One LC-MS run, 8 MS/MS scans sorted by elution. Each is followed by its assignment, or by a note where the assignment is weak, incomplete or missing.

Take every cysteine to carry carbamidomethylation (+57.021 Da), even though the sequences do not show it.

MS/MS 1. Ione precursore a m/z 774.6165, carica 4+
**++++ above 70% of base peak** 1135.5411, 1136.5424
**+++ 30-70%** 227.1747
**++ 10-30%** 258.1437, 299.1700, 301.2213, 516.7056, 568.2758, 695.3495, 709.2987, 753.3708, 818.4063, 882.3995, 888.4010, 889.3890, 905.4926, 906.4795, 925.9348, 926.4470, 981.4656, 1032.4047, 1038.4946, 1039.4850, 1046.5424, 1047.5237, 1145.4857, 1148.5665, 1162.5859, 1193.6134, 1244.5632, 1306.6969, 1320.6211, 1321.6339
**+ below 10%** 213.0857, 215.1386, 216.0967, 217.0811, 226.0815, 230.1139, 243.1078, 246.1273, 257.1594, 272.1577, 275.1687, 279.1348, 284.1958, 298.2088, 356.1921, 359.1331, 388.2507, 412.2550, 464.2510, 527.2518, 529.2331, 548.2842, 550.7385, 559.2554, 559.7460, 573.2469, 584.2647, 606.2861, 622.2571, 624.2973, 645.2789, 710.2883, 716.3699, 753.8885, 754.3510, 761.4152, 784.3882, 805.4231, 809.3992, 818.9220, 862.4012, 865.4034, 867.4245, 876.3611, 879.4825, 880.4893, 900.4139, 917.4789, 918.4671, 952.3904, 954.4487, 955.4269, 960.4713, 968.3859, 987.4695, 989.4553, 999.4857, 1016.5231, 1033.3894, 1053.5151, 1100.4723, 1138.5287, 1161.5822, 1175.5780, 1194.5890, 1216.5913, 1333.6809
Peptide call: GPGM[Oxidation]TDRGEDLVSEETAGKDQPLFCLQK picked at isotope +1, likely, 80%; GP[Oxidation]GMTDRGEDLVSEETAGKDQPLFCLQK picked at isotope +1, unlikely, 10%
Same sequence; the site is what is uncertain.
Peak assignments for the first candidate: 257.1594 = y2-H2O | 258.1437 = y2-NH3 | 275.1687 = y2 | 359.1331 = b4 | 388.2507 = y3 | 516.7056 = b10++ | 548.2842 = y4 | 573.2469 = b11++ | 695.3495 = y5 | 809.3992 = y14-NH3++ | 905.4926 = y7 | 925.9348 = y16++ | 1016.5231 = y8-NH3 | 1032.4047 = b10 | 1145.4857 = b11 | 1148.5665 = y9 | 1244.5632 = b12 | 1333.6809 = y11

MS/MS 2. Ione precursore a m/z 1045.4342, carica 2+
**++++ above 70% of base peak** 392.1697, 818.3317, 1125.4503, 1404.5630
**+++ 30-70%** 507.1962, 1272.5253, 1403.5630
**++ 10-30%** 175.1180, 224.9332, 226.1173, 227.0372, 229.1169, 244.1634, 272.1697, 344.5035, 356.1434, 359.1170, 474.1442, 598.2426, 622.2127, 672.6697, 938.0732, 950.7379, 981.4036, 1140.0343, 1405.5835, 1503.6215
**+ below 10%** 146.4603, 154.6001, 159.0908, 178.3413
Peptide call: IDNDEVMFGSYPVDDGCR picked at isotope +1, probable, 95%
Peak assignments: 175.1180 = y1 | 229.1169 = b2 | 359.1170 = int(NDE) | 392.1697 = y3 | 474.1442 = int(DNDE) | 507.1962 = y4 | 818.3317 = y7 | 981.4036 = y8 | 1125.4503 = y10 | 1272.5253 = y11 | 1403.5630 = y12 | 1404.5630 = y12 iso1

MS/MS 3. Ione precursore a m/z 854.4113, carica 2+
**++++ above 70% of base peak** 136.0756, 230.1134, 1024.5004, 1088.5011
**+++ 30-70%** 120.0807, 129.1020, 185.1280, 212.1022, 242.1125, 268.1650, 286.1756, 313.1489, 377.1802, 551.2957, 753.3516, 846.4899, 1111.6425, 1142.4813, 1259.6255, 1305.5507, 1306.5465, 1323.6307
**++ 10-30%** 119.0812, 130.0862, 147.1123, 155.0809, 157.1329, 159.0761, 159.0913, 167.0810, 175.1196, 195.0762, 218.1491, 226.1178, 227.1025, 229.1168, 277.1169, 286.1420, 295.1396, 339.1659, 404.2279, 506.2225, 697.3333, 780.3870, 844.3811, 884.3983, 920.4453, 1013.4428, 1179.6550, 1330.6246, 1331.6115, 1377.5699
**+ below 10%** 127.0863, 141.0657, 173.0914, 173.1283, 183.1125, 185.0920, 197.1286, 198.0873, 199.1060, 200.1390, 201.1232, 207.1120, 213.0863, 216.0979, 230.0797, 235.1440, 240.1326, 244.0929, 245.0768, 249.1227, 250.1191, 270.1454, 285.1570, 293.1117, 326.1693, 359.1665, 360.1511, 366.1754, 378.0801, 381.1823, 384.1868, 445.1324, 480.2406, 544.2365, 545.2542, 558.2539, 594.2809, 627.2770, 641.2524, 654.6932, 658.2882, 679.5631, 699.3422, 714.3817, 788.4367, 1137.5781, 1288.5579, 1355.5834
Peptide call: TQFELPFSVNYM[Oxidation]SK picked at isotope +1, confident, 99%
Peak assignments: 120.0807 = imm F | 129.1020 = y1-H2O | 130.0862 = y1-NH3 | 136.0756 = imm Y | 147.1123 = y1 | 212.1022 = b2-H2O | 213.0863 = b2-NH3 | 230.1134 = b2 | 359.1665 = b3-H2O | 360.1511 = b3-NH3 | 377.1802 = b3 | 381.1823 = y3 | 480.2406 = y4-CH4SO | 506.2225 = b4 | 544.2365 = y4 | 641.2524 = y5-NH3 | 658.2882 = y5 | 699.3422 = b6-NH3 | 780.3870 = y7-CH4SO | 844.3811 = y7 | 1024.5004 = y9-CH4SO | 1088.5011 = y9 | 1330.6246 = y11

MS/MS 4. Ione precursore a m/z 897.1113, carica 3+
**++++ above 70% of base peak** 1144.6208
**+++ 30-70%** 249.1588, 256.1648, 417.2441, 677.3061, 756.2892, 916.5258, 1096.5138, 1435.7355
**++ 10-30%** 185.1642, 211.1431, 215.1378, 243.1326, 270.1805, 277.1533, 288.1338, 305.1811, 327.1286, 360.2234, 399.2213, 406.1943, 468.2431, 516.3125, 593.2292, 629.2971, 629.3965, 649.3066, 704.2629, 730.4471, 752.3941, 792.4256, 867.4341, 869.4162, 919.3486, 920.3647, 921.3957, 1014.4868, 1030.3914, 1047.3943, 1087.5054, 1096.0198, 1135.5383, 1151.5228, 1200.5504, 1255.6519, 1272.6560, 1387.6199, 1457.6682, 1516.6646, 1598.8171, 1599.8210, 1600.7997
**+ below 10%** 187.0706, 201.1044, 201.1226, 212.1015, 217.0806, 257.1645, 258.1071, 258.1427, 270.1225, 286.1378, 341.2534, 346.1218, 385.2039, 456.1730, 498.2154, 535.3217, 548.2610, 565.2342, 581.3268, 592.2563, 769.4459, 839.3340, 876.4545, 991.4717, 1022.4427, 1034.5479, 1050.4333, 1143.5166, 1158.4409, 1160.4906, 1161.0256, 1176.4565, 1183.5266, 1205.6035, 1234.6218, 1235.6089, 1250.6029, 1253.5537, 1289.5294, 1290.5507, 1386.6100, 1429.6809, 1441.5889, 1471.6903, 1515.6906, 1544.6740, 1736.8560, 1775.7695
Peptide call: VGVIEPNDEHYYQPMWTLVGGGVK picked at isotope +1, likely, 80%; VGVIEPN[Deamidated]DEHYYQPMWTLVGGGVK, unlikely, 20%
Deamidation and a 13C precursor both add about 1 Da.
Peak assignments for the first candidate: 256.1648 = b3 | 270.1805 = int(GVI) | 327.1286 = int(PND) | 360.2234 = y4 | 399.2213 = int(GVIE) | 417.2441 = y5 | 456.1730 = int(EPND) | 516.3125 = y6 | 593.2292 = int(PNDEH) | 629.3965 = y7 | 730.4471 = y8 | 756.2892 = int(PNDEHY) | 916.5258 = y9 | 1087.5054 = y19-NH3++ | 1096.0198 = y19++ | 1096.5138 = y19++ iso1 | 1144.6208 = y11 | 1151.5228 = y20-H2O++ | 1255.6519 = y12-NH3 | 1272.6560 = y12 | 1435.7355 = y13 | 1544.6740 = b13 | 1598.8171 = y14 | 1599.8210 = y14 iso1

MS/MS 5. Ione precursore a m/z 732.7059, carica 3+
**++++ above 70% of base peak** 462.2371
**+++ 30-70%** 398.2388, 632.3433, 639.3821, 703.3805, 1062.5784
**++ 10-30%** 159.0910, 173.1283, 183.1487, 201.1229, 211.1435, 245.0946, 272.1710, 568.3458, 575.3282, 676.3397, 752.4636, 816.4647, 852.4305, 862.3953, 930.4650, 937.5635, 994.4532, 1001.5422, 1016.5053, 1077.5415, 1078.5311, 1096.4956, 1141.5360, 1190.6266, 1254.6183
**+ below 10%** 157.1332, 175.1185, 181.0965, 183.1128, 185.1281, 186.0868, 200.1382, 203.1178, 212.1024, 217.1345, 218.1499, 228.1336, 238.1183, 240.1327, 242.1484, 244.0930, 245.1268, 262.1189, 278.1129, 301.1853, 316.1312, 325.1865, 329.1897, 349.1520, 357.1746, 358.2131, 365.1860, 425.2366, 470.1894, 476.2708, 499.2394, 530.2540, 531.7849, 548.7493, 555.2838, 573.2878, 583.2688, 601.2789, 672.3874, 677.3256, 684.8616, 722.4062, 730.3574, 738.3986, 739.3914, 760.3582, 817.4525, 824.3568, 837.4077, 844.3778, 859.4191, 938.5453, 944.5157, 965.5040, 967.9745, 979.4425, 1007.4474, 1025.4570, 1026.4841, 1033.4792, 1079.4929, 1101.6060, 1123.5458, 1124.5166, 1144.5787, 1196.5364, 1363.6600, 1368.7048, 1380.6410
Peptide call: unassigned

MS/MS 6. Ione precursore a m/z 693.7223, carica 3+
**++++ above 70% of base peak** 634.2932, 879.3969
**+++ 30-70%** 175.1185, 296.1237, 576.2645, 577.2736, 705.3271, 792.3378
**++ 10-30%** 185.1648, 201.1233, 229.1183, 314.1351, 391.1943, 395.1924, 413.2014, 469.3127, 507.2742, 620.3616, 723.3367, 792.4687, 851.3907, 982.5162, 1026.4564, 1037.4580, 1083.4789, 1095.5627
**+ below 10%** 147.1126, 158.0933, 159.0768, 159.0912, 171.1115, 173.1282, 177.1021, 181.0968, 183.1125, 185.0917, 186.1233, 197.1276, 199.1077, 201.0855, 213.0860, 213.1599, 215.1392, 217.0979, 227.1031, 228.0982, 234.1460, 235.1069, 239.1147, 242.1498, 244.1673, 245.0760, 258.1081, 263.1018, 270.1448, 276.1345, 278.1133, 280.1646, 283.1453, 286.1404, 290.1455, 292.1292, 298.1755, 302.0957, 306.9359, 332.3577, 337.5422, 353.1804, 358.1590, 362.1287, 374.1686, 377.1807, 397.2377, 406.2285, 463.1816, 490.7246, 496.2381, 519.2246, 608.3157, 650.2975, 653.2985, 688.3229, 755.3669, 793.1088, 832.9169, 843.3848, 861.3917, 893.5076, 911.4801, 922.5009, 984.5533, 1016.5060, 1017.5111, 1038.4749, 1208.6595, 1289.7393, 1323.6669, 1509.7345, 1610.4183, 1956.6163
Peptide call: LSSLVQQLQVAYQLTTTGK picked at isotope +1, probable, 85%; other, unlikely, 15%
Peak assignments: 147.1126 = y1 | 173.1282 = a2 | 183.1125 = b2-H2O | 186.1233 = y2-H2O | 201.1233 = b2 | 270.1448 = b3-H2O | 406.2285 = y4 | 507.2742 = y5 | 620.3616 = y6 | 911.4801 = y8 | 982.5162 = y9

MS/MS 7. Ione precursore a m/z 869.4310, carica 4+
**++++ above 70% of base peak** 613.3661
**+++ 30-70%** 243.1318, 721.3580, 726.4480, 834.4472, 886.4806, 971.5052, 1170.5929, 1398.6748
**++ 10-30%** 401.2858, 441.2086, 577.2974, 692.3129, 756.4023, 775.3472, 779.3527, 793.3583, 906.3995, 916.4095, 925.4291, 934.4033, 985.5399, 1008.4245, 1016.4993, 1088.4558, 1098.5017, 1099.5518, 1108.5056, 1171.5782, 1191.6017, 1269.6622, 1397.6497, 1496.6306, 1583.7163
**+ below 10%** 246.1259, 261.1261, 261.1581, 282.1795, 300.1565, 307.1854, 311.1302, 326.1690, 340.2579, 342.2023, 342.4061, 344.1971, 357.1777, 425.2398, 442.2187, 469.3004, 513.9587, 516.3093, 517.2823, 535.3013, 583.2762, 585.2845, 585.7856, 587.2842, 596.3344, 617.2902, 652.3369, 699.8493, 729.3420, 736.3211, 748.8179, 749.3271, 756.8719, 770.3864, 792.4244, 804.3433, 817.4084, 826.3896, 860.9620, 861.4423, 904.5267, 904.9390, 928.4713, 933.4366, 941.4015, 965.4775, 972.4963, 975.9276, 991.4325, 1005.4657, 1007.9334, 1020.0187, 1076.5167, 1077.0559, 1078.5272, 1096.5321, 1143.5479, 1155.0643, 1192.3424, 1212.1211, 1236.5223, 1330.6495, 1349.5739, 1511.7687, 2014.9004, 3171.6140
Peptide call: TM[Oxidation]IGGPYGLGEPEDQSLRDVELDVCIPDILR picked at isotope +1, probable, 85%; other, unlikely, 15%
Peak assignments: 300.1565 = int(LGE) | 307.1854 = y5++ | 326.1690 = int(IPD) | 342.2023 = int(VEL) | 357.1777 = int(GLGE) | 401.2858 = y3 | 516.3093 = y4 | 596.3344 = y5-NH3 | 613.3661 = y5 | 617.2902 = int(PYGLGE) | 726.4480 = y6 | 736.3211 = b7 | 770.3864 = y13-NH3++ | 775.3472 = b8-H2O | 793.3583 = b8 | 886.4806 = y7 | 985.5399 = y8 | 1191.6017 = y20++ | 2014.9004 = b19-H2O

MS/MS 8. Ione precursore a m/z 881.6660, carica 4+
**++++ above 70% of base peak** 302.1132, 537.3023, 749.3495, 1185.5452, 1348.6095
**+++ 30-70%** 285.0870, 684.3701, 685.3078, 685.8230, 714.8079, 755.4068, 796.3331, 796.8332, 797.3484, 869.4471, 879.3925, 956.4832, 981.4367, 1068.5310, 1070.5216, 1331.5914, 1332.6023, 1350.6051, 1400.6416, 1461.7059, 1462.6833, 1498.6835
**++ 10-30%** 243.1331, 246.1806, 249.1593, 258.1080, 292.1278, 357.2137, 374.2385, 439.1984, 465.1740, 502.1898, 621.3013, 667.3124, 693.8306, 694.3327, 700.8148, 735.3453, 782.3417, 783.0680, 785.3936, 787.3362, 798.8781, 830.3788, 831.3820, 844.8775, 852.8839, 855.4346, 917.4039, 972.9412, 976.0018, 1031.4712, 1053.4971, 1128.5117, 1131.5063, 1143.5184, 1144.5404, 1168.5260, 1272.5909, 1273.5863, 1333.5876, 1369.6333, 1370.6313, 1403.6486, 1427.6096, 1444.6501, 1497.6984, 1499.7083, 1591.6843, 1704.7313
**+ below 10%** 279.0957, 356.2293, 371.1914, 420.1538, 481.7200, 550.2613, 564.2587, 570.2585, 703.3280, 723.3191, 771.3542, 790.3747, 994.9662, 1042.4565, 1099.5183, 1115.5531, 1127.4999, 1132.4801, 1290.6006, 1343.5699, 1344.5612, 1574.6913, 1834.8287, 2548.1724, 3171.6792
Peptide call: WDYPPSNRDPDTFLEEVLYDNSNAFYQVK picked at isotope +1, probable, 90%
Peak assignments: 243.1331 = int(LE) | 246.1806 = y2 | 279.0957 = int(DY) | 292.1278 = int(YQ) | 302.1132 = b2 | 356.2293 = y3-H2O | 357.2137 = y3-NH3 | 374.2385 = y3 | 439.1984 = int(FYQ) | 465.1740 = b3 | 537.3023 = y4 | 570.2585 = int(PSNRD) | 667.3124 = int(PPSNRD) | 684.3701 = y5 | 703.3280 = int(PDTFLE) | 755.4068 = y6 | 787.3362 = b13-H2O++ | 796.3331 = b13++ | 796.8332 = b13++ iso1 | 852.8839 = b14++ | 869.4471 = y7 | 917.4039 = b15++ | 956.4832 = y8 | 1031.4712 = b17++ | 1053.4971 = y9-NH3 | 1070.5216 = y9 | 1168.5260 = y10-NH3 | 1185.5452 = y10 | 1331.5914 = y11-NH3 | 1332.6023 = y11-NH3 iso1 | 1343.5699 = b11 | 1348.6095 = y11 | 1444.6501 = y12-NH3 | 1461.7059 = y12 | 1591.6843 = b13

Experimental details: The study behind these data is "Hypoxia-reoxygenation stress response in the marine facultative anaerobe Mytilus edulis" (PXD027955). Origin (species): Mytilus edulis. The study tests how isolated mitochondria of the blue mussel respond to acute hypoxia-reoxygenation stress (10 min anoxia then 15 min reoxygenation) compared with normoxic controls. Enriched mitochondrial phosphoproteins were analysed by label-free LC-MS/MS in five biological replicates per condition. Experimental condition: material: digestive gland mitochondria; extract: phosphoprotein enrichment; treatment: hypoxia-reoxygenation (10 min anoxia, 15 min reoxygenation). Peptides were generated by digestion with trypsin. Tandem mass spectra were obtained on Q Exactive.